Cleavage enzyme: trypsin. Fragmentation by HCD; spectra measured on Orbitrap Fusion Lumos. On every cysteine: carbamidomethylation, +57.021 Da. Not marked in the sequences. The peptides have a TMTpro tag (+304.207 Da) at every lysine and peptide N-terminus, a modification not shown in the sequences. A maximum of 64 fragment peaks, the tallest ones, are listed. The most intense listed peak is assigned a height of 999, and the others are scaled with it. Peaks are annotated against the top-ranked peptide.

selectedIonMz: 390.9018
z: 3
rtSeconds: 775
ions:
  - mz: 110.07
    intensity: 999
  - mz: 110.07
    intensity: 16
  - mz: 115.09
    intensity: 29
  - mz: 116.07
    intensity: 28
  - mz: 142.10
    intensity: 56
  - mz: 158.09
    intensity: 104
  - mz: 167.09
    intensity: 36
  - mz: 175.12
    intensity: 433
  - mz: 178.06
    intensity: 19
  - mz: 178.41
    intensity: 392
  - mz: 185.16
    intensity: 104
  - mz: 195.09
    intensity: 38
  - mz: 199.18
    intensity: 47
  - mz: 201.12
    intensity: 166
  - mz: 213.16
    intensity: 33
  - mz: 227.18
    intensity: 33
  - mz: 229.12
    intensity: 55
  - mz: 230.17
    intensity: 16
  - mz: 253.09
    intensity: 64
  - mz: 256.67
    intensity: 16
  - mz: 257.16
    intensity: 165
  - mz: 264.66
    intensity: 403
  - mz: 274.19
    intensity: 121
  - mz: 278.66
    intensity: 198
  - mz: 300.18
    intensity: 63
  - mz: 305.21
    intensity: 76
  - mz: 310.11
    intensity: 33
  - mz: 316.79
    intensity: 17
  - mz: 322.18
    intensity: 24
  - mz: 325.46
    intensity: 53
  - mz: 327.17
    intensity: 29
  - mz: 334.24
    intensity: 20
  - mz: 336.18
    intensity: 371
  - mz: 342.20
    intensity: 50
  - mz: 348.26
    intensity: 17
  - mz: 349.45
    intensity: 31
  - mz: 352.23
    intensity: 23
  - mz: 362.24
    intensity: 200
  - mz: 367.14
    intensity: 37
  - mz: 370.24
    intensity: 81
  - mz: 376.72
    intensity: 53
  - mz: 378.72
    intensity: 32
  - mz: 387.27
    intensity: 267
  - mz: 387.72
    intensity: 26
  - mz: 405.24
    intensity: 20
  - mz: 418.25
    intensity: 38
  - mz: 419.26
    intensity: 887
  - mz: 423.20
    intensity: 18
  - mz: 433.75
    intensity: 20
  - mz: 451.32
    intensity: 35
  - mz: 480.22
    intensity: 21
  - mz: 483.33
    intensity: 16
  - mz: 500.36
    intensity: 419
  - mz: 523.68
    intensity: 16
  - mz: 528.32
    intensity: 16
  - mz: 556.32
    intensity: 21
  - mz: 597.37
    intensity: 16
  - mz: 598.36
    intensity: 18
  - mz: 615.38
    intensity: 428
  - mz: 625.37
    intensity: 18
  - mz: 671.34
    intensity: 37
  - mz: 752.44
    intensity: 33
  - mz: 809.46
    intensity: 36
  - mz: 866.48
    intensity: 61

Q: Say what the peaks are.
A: [(110.07, "immonium H"), (158.09, "y1-NH3"), (167.09, "internal-GH-CO"), (175.12, "y1"), (185.16, "internal-LV-CO"), (195.09, "internal-GH"), (199.18, "internal-IL-CO"), (201.12, "internal-DI-CO"), (213.16, "internal-LV"), (227.18, "internal-IL"), (229.12, "internal-DI"), (253.09, "internal-HD"), (257.16, "y2-NH3"), (274.19, "y2"), (278.66, "b3++"), (305.21, "cleaved tag"), (310.11, "internal-GHD"), (327.17, "b4-H2O++"), (334.24, "a1"), (336.18, "b4++"), (342.20, "internal-DIL"), (362.24, "b1"), (370.24, "y3-NH3"), (376.72, "y6++"), (387.27, "y3"), (405.24, "y7++"), (419.26, "b2"), (423.20, "internal-GHDI"), (483.33, "y4-NH3"), (500.36, "y4"), (528.32, "a3"), (556.32, "b3"), (597.37, "y5-H2O"), (598.36, "y5-NH3"), (615.38, "y5"), (671.34, "b4"), (752.44, "y6"), (809.46, "y7")]

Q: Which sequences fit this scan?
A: {"GGHDILVR": "99%"}